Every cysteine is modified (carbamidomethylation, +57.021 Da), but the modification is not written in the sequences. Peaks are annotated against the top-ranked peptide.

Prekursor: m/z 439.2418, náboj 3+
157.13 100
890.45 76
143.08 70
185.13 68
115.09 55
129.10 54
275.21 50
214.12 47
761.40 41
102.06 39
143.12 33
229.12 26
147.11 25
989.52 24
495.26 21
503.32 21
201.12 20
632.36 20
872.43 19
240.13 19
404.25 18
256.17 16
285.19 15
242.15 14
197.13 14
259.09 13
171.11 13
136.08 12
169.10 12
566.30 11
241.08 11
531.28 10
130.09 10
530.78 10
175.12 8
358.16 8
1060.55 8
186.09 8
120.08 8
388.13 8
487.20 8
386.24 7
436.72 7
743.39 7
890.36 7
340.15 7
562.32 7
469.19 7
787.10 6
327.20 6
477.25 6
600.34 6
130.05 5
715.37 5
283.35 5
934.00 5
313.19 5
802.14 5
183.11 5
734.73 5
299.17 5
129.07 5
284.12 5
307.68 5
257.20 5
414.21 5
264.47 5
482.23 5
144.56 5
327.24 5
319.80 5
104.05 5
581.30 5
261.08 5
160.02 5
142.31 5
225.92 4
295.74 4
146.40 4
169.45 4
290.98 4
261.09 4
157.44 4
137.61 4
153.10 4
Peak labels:
  102.06 imm E
  115.09 internal AA-CO
  129.10 y(1)-H2O+
  130.09 y(1)-NH3+
  143.08 internal AA
  143.12 internal AV-CO
  147.11 y(1)+
  157.13 a(2)+
  171.11 internal AV
  185.13 b(2)+
  201.12 internal VE-CO
  214.12 internal AAA
  229.12 internal VE
  241.08 internal EE-H2O
  242.15 internal AAV
  256.17 b(3)+
  257.20 y(2)-H2O+
  259.09 internal EE
  275.21 y(2)+
  307.68 y(5)-H2O++
  313.19 internal AAAV
  327.20 b(4)+
  340.15 internal VEE-H2O
  358.16 internal VEE
  386.24 y(3)-H2O+
  388.13 internal EEE
  404.25 y(3)+
  436.72 y(7)-H2O++
  487.20 internal VEEE
  495.26 y(8)++
  503.32 y(4)+
  530.78 y(9)++
  531.28 y(9)++ 13C
  566.30 y(10)++
  632.36 y(5)+
  743.39 y(6)-H2O+
  761.40 y(6)+
  872.43 y(7)-H2O+
  890.45 y(7)+
  989.52 y(8)+
  1060.55 y(9)+
Top hit: LAAAVEEEVEKK 0.99
Formula: C57H98N14O21
Precursor error: +0.4 ppm
Matched intensity: 79%
Neutral mass: 1314.704 Da

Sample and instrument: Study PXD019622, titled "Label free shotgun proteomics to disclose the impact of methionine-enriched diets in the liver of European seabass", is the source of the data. The biological material was derived from Dicentrarchus labrax. Sample details: material: liver; time: 85 days of feeding. Enzymatic digestion was performed using trypsin. Recorded on Q Exactive.